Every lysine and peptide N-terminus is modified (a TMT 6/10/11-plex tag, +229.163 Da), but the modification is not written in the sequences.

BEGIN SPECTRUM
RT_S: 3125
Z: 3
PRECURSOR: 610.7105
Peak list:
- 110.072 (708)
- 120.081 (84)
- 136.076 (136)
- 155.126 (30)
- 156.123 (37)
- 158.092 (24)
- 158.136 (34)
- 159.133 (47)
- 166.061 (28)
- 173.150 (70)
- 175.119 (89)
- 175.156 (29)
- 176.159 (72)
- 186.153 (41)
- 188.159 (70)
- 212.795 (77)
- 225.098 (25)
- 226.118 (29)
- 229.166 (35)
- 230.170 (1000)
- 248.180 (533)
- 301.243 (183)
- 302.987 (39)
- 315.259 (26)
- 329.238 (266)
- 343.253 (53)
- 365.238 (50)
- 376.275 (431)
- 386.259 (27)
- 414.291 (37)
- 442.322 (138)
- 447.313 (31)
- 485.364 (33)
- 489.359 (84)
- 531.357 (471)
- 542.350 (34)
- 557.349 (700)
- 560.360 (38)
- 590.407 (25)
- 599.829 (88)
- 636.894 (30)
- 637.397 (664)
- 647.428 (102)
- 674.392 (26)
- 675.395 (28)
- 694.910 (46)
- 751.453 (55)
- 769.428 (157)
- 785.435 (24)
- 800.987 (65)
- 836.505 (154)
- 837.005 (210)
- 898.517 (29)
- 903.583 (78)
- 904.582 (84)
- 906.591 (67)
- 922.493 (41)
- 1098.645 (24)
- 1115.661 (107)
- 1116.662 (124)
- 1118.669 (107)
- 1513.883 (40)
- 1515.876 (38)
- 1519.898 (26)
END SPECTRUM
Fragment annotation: y1 +K at 376.275; y2 +I at 489.359; y3 +T at 590.407; y4 +G at 647.428; y6 2+ +GK at 531.357; y8 2+ +PD at 637.397; y9 2+ +D at 694.910; y10 2+ +L at 751.453; b1 +V at 329.238; b2 +L at 442.322; b3 +D at 557.349; b5 +PD at 769.428; a1 at 301.243; int PDGKGT at 785.435; whole tag at 230.170
What it could be:
1. VLDPDGKGTIK	0.99
Modified residues: only the fixed ones
Molecular formula: C74[13C]12H147N16[15N]3O23
Precursor error: -7.3 ppm
Intensity explained: 52%
Bonds covered: 8 of 10
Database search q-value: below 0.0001
Protein: Myosin light chain 11 (MYL11, A0A9L0RRT1)
Protein's organism: Equus caballus
Stretches of unproven order: P4-D5, G6-K7

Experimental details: Taxonomy: Equus caballus. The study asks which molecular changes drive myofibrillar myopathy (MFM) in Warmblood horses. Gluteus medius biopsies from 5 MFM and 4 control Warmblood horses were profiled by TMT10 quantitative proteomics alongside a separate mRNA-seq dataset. Recorded for this sample: strain: Warmblood; material: gluteus medius muscle; mixed groups: myofibrillar myopathy and control horses in one TMT10 set; extract: RIPA buffer protein extract, tryptic peptides. Digest: trypsin. Spectra from Q Exactive HF.